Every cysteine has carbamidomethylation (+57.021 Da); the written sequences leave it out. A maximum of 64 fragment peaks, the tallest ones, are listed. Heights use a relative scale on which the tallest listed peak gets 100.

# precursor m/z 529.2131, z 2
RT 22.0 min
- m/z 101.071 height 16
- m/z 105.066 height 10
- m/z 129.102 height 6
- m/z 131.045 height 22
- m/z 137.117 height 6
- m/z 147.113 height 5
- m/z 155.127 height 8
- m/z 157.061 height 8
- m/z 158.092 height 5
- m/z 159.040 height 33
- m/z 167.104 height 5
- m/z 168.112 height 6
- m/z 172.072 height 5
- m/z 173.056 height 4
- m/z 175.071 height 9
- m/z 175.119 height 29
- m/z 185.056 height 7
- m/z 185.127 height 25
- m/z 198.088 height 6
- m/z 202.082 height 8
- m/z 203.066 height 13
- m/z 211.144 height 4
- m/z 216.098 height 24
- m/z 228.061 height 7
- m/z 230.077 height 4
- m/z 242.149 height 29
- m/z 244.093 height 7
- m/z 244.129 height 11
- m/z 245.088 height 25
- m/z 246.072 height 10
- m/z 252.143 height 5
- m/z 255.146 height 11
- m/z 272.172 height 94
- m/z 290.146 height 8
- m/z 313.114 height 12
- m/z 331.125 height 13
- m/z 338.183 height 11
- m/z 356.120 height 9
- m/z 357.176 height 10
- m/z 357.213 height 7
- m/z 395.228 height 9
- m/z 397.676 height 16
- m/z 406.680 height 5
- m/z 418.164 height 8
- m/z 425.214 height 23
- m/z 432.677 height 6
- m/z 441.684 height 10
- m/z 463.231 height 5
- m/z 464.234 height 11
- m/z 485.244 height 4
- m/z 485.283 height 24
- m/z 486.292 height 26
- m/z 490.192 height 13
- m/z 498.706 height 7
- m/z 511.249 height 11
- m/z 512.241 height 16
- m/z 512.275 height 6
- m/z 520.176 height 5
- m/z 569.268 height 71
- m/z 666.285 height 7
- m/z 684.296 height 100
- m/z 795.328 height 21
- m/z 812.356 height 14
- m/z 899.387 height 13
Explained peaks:
175.12 y1
338.18 y2
425.21 y3
569.27 y5
684.30 y6
812.36 y7
406.68 y7++
899.39 y8
159.04 b1
246.07 b2
158.09 y1-NH3
666.29 y6-H2O
795.33 y7-NH3
397.68 y7-H2O++
441.68 y8-NH3++
228.06 b2-H2O
356.12 b3-H2O
131.05 a1
157.06 internal SS-H2O
173.06 internal DG
175.07 internal SS
198.09 internal SQ-H2O
216.10 internal SQ
244.09 internal QD
313.11 internal SQD-H2O
331.13 internal SQD
101.07 imm(Q)
Best candidate: [+43.0058]-DSQDGSSYR
P(correct): 99%
Mods: carbamylation on the N-terminus
Elemental formula: C40H60N14O20
Theoretical neutral mass: 1056.4108 Da
Matched intensity: 52%
Measured neutral mass: 1056.412 Da
Residues the ladder does not order: G5-S6

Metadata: The sample was sourced from Homo sapiens. Cleaved with trypsin. Fragmentation type: HCD.